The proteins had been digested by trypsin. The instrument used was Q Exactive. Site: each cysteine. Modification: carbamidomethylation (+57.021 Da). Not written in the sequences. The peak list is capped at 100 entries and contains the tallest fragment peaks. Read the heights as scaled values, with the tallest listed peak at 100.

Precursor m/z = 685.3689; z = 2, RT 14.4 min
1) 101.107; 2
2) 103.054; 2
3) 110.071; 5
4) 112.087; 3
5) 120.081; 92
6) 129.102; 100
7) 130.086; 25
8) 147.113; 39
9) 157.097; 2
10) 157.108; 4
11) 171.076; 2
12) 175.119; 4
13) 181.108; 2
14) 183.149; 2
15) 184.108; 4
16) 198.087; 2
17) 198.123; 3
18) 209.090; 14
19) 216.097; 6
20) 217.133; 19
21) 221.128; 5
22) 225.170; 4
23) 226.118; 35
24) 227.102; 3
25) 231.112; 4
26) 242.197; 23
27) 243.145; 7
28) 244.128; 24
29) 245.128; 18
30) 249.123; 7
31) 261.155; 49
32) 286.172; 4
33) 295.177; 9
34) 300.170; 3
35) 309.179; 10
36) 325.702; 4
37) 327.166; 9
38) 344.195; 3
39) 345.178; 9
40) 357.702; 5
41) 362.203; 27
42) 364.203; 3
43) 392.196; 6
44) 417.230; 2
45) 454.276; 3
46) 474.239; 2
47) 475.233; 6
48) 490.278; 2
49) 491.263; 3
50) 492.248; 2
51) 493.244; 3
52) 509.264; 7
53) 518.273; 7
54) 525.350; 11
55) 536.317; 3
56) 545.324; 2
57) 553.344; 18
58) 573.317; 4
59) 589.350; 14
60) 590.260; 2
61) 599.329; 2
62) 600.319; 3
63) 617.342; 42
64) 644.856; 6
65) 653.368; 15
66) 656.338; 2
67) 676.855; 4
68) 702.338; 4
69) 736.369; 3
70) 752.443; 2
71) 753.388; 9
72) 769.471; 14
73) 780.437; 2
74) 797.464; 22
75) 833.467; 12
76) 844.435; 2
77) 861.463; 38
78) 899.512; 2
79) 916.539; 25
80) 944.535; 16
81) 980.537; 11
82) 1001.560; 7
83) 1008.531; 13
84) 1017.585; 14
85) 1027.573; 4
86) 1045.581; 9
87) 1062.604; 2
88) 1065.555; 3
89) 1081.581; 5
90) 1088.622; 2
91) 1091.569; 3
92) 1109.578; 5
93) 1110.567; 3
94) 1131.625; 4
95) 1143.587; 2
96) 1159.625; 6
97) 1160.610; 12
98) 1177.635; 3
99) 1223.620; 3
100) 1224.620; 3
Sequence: RIM[Oxidation]TVPFFTNK
Confidence in the match: confident, 99%
Calculated monoisotopic mass: 1368.7224 Da
Precursor error: +0.6 ppm
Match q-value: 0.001
Observed mass: 1368.723 Da
Stretches of unproven order: R1-M3
Ions assigned: 101.11 -> Imm-K, 112.09 -> Imm-R-NH3, 120.08 -> Imm-F, 129.10 -> y1-H2O, 130.09 -> y1-NH3, 147.11 -> y1, 198.09 -> internal TN-H2O, 216.10 -> internal TN, 217.13 -> internal PF-CO, 221.13 -> internal FT-CO, 231.11 -> internal FT-H2O, 242.20 -> a2, 243.15 -> y2-H2O, 244.13 -> y2-NH3, 245.13 -> internal PF, 249.12 -> internal FT, 261.16 -> y2, 300.17 -> b5-H2O++, 309.18 -> b5++, 344.20 -> y3-H2O, 345.18 -> y3-NH3, 357.70 -> b6++, 362.20 -> y3, 392.20 -> internal PFF, 417.23 -> b3, 454.28 -> b4-CH4SO, 490.28 -> a4, 491.26 -> y4-H2O, 492.25 -> y4-NH3, 493.24 -> internal PFFT, 518.27 -> b4, 553.34 -> b5-CH4SO, 589.35 -> a5, 599.33 -> b5-H2O, 600.32 -> b5-NH3, 617.34 -> b5, 653.37 -> p-CH4SO++, 656.34 -> y5, 676.86 -> p-NH3++, 736.37 -> y6-NH3, 753.39 -> y6, 797.46 -> b7-CH4SO, 833.47 -> a7, 844.44 -> b7-NH3, 861.46 -> b7, 944.54 -> b8-CH4SO, 980.54 -> a8, 1008.53 -> b8, 1045.58 -> b9-CH4SO, 1081.58 -> a9, 1091.57 -> b9-H2O, 1109.58 -> b9, 1159.63 -> b10-CH4SO, 1223.62 -> b10, 1224.62 -> b10 iso1